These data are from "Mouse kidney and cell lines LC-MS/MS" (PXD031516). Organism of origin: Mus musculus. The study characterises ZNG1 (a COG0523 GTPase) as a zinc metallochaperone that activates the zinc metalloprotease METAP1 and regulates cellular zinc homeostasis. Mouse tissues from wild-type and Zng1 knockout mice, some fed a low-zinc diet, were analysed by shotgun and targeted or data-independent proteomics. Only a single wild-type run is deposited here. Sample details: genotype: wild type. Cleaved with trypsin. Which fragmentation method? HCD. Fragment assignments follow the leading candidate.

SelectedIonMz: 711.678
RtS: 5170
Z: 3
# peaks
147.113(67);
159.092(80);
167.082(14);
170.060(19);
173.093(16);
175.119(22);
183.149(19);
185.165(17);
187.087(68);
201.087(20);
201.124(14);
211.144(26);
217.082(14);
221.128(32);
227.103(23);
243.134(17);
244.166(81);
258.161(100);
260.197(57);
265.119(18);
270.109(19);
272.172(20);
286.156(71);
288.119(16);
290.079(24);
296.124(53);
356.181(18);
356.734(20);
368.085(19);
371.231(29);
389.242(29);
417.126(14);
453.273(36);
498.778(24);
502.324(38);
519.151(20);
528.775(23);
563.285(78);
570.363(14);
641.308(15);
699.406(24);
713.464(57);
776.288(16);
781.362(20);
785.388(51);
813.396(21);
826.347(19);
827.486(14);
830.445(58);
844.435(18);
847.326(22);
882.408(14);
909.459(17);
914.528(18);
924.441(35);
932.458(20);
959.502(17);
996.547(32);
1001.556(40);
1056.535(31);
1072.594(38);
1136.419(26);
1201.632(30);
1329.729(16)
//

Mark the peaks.
y(1)+ = 147.113; y(2)+ = 260.197; y(3)+ = 389.242; y(4)+ = 502.324; y(6)++ = 356.734; y(7)+ = 827.486; y(8)+ = 914.528; y(9)+ = 1001.556; y(10)+ = 1072.594; y(11)+ = 1201.632; y(12)+ = 1329.729; y(15)++ = 844.435; y(15)+++ = 563.285; y(16)++ = 924.441; b(2)+ = 286.156; y(3)-H2O+ = 371.231; a(2)+ = 258.161; EAS-H2O internal = 270.109; EAS internal = 288.119; PLLE internal = 453.273; C[+57.0215]END internal = 519.151; W immonium = 159.092

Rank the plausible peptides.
{"VWC[+57.0215]ENDKEASSDPLLELK": "very high"}